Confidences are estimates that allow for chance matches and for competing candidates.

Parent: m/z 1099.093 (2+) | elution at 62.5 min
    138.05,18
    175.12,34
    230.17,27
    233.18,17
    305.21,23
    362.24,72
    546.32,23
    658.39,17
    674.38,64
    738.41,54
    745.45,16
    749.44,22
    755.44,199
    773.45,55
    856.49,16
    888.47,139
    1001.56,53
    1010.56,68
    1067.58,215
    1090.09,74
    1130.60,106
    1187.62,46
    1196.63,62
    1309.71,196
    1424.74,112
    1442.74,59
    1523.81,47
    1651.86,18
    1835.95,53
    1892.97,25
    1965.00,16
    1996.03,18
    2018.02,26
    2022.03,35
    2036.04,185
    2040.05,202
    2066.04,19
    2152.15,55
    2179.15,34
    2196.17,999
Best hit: [TMTpro]-GPSQVDLEGPGTPPTTLAR - almost certain, 99%
Elemental formula: C89[13C]7H158N24[15N]2O32 | Bond coverage: 12 of 18 | From protein: Membrane-associated phosphatidylinositol transfer protein 1 (Pitpnm1, Q5U2N3) | Protein positions: 1210-1228 | Taxon: Rattus norvegicus | Observed mass: 2196.171 Da | Stretches of unproven order: P2-S3, P10-G11, P14-A18
Assigned peaks: 175.12 [y1]; 305.21 [intact tag]; 362.24 [b1]; 546.32 [b3]; 658.39 [y6]; 674.38 [b4]; 738.41 [y7-NH3]; 745.45 [a5]; 755.44 [y7]; 773.45 [b5]; 856.49 [y8]; 888.47 [b6]; 1001.56 [b7]; 1010.56 [y10]; 1067.58 [y11]; 1090.09 [precursor-H2O++]; 1130.60 [b8]; 1187.62 [b9]; 1196.63 [y12]; 1309.71 [y13]; 1424.74 [y14]; 1442.74 [b12]; 1523.81 [y15]; 1651.86 [y16]; 1835.95 [y18]

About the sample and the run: This sample is of Rattus norvegicus origin. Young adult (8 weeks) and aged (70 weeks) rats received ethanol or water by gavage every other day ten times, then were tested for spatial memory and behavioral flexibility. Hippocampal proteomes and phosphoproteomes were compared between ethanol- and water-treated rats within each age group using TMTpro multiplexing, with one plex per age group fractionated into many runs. Experimental condition: material: hippocampus; time: aged (70 weeks old at start); tmt mix: ethanol gavage and water gavage rats; fraction: 17. Proteins were subjected to digestion with trypsin. Spectra from Q Exactive HF.